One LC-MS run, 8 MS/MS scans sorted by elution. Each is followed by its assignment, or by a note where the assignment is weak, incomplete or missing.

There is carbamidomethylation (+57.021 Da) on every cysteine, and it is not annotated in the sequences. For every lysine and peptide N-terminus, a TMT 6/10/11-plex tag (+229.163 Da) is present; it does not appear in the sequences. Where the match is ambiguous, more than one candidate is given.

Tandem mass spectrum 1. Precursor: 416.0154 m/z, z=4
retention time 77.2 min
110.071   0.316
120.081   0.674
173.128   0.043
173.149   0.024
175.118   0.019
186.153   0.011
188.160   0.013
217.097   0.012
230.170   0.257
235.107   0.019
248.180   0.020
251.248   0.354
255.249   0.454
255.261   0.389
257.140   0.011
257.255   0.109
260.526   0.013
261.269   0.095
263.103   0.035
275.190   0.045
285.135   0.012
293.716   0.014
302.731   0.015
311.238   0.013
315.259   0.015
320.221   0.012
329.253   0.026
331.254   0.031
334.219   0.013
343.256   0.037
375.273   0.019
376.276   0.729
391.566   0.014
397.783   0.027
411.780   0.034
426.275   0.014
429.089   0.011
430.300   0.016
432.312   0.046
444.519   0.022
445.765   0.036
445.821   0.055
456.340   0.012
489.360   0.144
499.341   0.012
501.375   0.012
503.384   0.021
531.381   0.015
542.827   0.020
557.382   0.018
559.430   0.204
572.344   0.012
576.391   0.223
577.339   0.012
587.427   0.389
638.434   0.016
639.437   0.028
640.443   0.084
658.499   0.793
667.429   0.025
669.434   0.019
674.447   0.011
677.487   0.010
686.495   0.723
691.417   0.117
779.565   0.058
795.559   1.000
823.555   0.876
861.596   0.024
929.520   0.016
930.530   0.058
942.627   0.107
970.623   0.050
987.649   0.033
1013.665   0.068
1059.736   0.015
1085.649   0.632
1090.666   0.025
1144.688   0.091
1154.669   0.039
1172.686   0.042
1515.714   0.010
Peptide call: KVHFDSIK (99%)
Residues whose order the peaks leave open: none
Ions assigned:
mz,ion
110.071,immonium H
120.081,immonium F
230.170,cleaved tag
235.107,internal FD-CO
257.140,internal HF-CO
263.103,internal FD
275.190,b3(3+)
285.135,internal HF
376.276,y1
391.566,b6(3+)
489.360,y2
559.430,a1
576.391,y3
587.427,b1
658.499,a2
686.495,b2
691.417,y4
795.559,a3
823.555,b3
942.627,a4
970.623,b4
1085.649,b5
1144.688,a6
1154.669,b6-H2O
1172.686,b6

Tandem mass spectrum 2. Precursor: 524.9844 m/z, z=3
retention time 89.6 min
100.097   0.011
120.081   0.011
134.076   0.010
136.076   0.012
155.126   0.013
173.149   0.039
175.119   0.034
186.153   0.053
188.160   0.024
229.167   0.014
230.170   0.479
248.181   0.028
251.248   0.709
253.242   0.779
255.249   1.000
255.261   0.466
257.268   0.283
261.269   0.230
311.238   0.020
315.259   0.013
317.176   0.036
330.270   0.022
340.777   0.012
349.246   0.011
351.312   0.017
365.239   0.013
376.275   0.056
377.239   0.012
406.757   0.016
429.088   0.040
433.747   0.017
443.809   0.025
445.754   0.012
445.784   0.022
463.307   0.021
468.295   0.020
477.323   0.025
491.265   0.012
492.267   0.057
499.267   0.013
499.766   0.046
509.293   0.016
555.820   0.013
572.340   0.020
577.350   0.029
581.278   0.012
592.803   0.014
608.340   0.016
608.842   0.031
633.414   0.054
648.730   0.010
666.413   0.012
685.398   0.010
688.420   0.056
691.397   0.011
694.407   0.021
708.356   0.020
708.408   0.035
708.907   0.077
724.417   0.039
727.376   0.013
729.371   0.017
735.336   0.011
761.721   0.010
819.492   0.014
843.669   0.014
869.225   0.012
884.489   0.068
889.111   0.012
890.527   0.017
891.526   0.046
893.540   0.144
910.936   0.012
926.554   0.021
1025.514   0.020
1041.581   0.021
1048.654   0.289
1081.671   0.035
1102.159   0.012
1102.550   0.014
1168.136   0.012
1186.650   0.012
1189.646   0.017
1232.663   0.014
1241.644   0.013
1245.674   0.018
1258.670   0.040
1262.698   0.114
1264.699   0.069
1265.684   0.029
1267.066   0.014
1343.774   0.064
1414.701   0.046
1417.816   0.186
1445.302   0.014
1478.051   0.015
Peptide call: FDKFNSK (90%)
Residues whose order the peaks leave open: none
Ions assigned:
mz,ion
120.081,immonium F
230.170,cleaved tag
349.246,a1
376.275,y1
377.239,b1
463.307,y2
492.267,b2
555.820,b5(2+)
577.350,y3
724.417,y4
1081.671,y5

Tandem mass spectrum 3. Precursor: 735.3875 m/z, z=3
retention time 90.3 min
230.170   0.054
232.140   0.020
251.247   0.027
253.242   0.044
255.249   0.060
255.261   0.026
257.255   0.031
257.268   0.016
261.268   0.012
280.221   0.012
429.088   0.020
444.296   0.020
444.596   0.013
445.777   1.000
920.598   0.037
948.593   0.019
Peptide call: KPTYIECSYVSADGR (60%); or another sequence or form (40%)
Ions assigned:
mz,ion
230.170,cleaved tag
232.140,y2
920.598,a4
948.593,b4

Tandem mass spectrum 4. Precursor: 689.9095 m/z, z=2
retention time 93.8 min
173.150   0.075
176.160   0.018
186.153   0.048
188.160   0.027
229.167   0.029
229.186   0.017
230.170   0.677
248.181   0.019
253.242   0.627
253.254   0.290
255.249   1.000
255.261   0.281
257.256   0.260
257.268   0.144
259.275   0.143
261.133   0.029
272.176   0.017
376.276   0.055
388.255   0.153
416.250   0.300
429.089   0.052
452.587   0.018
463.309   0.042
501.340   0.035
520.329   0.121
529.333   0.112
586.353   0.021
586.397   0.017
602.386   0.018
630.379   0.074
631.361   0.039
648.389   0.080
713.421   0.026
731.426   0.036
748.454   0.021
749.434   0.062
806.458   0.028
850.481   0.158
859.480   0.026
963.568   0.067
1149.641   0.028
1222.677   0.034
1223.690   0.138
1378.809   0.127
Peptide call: WITTQGSK (99%)
Residues whose order the peaks leave open: none
Ions assigned:
mz,ion
230.170,cleaved tag
376.276,y1
388.255,a1
416.250,b1
463.309,y2
501.340,a2
520.329,y3
529.333,b2
602.386,a3
630.379,b3
631.361,y4-NH3
648.389,y4
713.421,b4-H2O
731.426,b4
749.434,y5
850.481,y6
859.480,b5
963.568,y7
1378.809,parent

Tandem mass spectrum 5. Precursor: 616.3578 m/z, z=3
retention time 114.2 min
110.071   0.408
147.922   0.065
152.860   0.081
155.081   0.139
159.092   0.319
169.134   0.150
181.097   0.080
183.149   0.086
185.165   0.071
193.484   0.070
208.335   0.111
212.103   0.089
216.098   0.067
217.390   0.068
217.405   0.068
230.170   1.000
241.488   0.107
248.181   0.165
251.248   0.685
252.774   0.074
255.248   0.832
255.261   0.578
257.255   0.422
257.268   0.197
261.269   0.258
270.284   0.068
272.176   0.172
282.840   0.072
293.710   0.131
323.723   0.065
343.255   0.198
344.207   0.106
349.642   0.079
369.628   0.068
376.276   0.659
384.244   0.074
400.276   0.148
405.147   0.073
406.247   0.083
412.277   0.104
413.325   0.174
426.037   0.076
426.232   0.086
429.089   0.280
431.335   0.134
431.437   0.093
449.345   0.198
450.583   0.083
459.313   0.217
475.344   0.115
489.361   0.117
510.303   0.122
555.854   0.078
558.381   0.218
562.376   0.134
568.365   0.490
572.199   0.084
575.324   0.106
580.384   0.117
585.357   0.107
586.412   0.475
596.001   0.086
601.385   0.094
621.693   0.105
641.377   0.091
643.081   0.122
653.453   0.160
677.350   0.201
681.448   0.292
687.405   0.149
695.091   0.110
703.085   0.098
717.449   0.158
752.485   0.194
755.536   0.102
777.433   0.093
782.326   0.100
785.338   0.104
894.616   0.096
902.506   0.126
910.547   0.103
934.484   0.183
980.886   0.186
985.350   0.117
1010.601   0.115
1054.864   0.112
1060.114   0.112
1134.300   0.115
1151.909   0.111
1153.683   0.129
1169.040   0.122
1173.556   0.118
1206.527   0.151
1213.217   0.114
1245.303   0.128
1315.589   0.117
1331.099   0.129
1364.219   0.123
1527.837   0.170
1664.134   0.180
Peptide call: M(ox)ATQLSGPVMPIK (90%)
Source protein: 60S ribosomal protein L13 (A0A3Q2DCX1)
Residues whose order the peaks leave open: M1-Q4, L5-G7, P8-V9
Ions assigned:
mz,ion
230.170,cleaved tag
293.710,y3(2+)
376.276,y1
384.244,b2-CH4SO
489.361,y2
586.412,y3
641.377,y10-NH3(2+)
677.350,b4
717.449,y4
934.484,b7
1153.683,y9-NH3

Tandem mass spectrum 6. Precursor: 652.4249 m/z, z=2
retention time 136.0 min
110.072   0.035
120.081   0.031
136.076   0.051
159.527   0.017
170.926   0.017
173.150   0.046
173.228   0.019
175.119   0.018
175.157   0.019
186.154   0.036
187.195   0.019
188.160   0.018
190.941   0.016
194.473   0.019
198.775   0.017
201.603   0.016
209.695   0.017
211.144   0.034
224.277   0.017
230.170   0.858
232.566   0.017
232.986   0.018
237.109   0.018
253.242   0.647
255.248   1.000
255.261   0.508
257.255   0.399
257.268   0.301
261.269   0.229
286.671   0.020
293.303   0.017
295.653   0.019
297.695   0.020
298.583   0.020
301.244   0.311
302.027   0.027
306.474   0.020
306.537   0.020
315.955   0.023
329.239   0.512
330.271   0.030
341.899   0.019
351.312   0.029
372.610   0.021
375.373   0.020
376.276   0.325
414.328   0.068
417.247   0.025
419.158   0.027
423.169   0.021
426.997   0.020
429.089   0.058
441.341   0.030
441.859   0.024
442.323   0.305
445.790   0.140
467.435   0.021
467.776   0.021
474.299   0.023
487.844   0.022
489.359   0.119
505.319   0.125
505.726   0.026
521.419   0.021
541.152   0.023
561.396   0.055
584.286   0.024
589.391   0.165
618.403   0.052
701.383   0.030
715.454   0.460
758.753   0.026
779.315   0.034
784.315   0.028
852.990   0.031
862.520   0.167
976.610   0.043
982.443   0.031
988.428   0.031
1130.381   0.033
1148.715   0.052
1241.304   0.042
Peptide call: VIFPLEK (98%)
Source protein: H/ACA ribonucleoprotein complex subunit DKC1 (A0A3Q2CS30)
Residues whose order the peaks leave open: none
Ions assigned:
mz,ion
120.081,immonium F
230.170,cleaved tag
301.244,a1
329.239,b1
376.276,y1
414.328,a2
442.323,b2
505.319,y2
561.396,a3
589.391,b3
618.403,y3
715.454,y4
862.520,y5

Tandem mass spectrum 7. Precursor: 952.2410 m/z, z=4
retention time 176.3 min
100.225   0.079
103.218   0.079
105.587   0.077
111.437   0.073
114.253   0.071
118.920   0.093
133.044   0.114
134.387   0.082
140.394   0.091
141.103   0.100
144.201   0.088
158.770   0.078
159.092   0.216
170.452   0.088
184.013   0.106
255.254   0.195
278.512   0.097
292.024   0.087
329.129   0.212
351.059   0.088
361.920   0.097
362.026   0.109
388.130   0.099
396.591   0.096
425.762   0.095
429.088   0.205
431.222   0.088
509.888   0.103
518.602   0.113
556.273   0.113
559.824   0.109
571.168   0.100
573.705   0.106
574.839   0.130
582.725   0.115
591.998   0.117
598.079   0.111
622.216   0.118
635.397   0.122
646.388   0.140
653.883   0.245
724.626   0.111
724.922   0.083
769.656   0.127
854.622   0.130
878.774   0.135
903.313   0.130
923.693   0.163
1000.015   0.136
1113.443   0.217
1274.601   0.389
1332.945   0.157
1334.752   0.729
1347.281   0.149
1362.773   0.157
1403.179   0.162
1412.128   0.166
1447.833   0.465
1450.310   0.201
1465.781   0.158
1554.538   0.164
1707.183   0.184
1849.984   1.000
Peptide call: TKFPESWLWTDIQLPACPAGNCEATSLVR (60%); or another sequence or form (40%)
Ions assigned:
mz,ion
133.044,immonium C(cam)
159.092,immonium W
329.129,internal PAC
574.839,b6(2+)
646.388,y6
1334.752,b7
1447.833,b8
1849.984,b11

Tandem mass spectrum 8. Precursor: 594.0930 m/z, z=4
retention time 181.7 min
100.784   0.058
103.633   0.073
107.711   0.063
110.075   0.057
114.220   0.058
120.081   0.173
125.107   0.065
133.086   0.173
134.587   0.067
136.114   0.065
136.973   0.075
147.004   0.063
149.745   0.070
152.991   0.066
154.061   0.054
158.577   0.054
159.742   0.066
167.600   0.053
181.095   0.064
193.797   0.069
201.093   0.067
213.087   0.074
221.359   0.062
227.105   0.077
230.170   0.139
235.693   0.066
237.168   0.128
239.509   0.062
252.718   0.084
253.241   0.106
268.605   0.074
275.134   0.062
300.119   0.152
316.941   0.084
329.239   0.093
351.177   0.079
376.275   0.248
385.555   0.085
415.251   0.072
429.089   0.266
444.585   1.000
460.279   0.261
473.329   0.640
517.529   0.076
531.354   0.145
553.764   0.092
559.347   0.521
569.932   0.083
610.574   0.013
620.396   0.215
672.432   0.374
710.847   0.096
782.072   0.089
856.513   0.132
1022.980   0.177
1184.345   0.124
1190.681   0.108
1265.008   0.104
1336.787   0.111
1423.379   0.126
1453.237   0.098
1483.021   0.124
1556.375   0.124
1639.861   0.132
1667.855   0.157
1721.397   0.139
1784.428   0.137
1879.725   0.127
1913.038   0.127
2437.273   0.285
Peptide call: VMVIPSLPDSEATALFPK (90%)
Source protein: Peroxiredoxin-6 (A0A3Q2E494)
Residues whose order the peaks leave open: P5-S6, L7-L15
Ions assigned:
mz,ion
120.081,immonium F
230.170,cleaved tag
237.168,y2(2+)
300.119,internal PDS
329.239,b1
376.275,y1
460.279,b2
473.329,y2
531.354,a3
559.347,b3
620.396,y3
672.432,b4
856.513,b6

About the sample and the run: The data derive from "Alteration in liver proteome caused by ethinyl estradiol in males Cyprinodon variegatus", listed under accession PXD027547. The analysed material came from Cyprinodon variegatus. Experimental condition: run type: fraction series; material: liver; sex: male; TMT mix: 5 ethinyl estradiol 100 ng/L pools and 5 solvent control (DMSO) pools; time: 7 days exposure. Proteolysis was carried out with trypsin. Recorded on LTQ Orbitrap Elite.